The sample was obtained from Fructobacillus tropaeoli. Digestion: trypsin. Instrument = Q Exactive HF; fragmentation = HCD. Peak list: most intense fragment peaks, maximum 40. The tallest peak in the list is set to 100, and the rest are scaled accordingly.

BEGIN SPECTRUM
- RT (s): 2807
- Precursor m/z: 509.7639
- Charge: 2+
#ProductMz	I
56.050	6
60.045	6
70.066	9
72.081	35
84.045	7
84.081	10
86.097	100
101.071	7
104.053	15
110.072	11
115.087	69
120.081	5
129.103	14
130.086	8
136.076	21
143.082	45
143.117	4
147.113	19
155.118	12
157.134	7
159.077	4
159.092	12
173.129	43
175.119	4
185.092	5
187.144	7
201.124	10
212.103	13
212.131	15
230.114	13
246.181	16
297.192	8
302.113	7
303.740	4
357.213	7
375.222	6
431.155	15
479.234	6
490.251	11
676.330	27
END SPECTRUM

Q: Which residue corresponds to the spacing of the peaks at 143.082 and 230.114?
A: The distance between the peaks is 87.032, which fits the residue mass of serine (S), 87.032.

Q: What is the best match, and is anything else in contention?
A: AASIWDEVK (99%)

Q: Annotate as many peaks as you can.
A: 147.113 [y1 +K], 246.181 [y2 +V], 375.222 [y3 +E], 490.251 [y4 +D], 676.330 [y5 +W], 143.082 [b2 +AA], 230.114 [b3 +S], 129.103 [y1-H2O], 130.086 [y1-NH3], 357.213 [y3-H2O], 212.103 [b3-H2O], 115.087 [a2], 159.077 [int. AS], 173.129 [int. SI-CO], 201.124 [int. SI], 302.113 [int. WD], 431.155 [int. WDE], 60.045 [immonium S], 72.081 [immonium V], 84.045 [immonium E-H2O], 84.081 [immonium K-NH3], 86.097 [immonium L/I], 159.092 [immonium W]

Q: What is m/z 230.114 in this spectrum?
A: Ion b3 is the peak at m/z 230.114: the first 3 residues (AAS), charge 1+.

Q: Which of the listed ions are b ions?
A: b2 and b3.

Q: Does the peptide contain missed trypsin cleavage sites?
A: Zero missed sites.